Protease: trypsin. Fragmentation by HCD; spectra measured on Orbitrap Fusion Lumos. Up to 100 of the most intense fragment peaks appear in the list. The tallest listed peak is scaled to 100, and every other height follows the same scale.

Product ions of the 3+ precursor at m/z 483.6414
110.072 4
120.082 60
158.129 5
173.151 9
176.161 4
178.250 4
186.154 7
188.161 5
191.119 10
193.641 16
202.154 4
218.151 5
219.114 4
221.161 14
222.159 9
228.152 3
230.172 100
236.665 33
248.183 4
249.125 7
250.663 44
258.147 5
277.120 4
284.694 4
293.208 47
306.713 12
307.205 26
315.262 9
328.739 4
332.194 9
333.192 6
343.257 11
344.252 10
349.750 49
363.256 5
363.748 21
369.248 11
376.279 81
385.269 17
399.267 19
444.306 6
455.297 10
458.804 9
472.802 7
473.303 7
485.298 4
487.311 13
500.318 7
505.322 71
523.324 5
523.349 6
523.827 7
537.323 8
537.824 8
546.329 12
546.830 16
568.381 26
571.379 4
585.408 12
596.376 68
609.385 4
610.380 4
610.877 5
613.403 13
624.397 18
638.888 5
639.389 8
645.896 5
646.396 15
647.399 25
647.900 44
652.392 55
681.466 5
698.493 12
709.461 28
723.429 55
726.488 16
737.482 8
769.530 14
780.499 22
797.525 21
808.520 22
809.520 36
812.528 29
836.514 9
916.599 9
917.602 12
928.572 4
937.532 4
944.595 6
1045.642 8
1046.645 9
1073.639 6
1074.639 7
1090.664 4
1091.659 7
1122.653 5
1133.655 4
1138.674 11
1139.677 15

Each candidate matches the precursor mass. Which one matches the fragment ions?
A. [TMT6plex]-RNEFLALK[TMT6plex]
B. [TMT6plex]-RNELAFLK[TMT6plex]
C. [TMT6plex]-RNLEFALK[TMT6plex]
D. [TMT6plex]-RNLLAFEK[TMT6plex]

Final answer: D, [TMT6plex]-RNLLAFEK[TMT6plex].

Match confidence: 0.99
Annotated peaks:
120.08  immonium F
191.12  internal AF-CO
193.64  b1++
219.11  internal AF
230.17  whole tag
249.13  internal FE-CO
250.66  b2++
277.12  internal FE
307.21  b3++
363.75  b4++
376.28  y1+
399.27  b5++
472.80  b6++
473.30  b6++ isotope
487.31  y2-H2O+
500.32  b2+
505.32  y2+
523.32  y7-H2O++
537.32  b7++
537.82  b7++ isotope
585.41  a3+
596.38  b3-NH3+
613.40  b3+
652.39  y3+
698.49  a4+
709.46  b4-NH3+
723.43  y4+
726.49  b4+
769.53  a5+
780.50  b5-NH3+
797.53  b5+
836.51  y5+
916.60  a6+
944.60  b6+
1045.64  y7-H2O+
1046.65  y7-H2O+ isotope
1073.64  b7+
1074.64  b7+ isotope